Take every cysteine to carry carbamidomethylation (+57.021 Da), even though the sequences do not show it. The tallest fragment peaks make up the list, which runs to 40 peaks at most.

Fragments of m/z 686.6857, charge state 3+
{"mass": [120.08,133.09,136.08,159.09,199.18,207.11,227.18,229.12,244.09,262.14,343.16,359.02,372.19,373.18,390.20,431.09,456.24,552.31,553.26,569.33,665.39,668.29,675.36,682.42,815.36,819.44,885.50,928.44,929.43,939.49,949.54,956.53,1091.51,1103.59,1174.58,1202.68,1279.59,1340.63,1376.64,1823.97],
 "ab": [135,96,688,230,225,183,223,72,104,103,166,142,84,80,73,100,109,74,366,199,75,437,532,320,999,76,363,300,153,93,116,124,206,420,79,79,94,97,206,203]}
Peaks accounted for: y2 +DK 262.14, y3 +Q 390.20, y4 +Y 553.26, y5 +D 668.29, y6 +F 815.36, y7 +L 928.44, y8 +Y 1091.51, y10 +ST 1279.59, y11 +P 1376.64, b2 +IL 227.18, b5 +VEN 569.33, b6 +L 682.42, y3-H2O 372.19, y3-NH3 373.18, b5-NH3 552.31, b6-NH3 665.39, b9-H2O 949.54, a2 199.18, internal VE 229.12, internal EN 244.09, internal VEN 343.16, internal LVEN 456.24, Imm-F 120.08, Imm-Y 136.08
Sequences that fit:
1) ILVENLPSTYLFDYQDK (secure)
PTMs: none
Chemical formula: C96H144N20O30
Intensity explained: 65%
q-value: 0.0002
Protein: Uncharacterized protein LOC113493678 isoform X1 (LOC113493678, A0A7E5VGM4)
Location: 94-110
Species: Trichoplusia ni
Observed mass: 2057.035 Da
Order not shown by the fragments: V3-N5, S8-T9, D16-K17

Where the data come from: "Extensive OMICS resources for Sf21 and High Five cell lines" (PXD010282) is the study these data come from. Organisms in this study: Spodoptera frugiperda and Trichoplusia ni. Experimental condition: strain: High Five; material: cells; extract: tryptic peptides, high pH reversed-phase prefractionated; method: MaxQuant Andromeda peak list, HCD FTMS. Protease used: trypsin. The peak lists were processed by MaxQuant, which moves fragments of known charge to their 1+ m/z.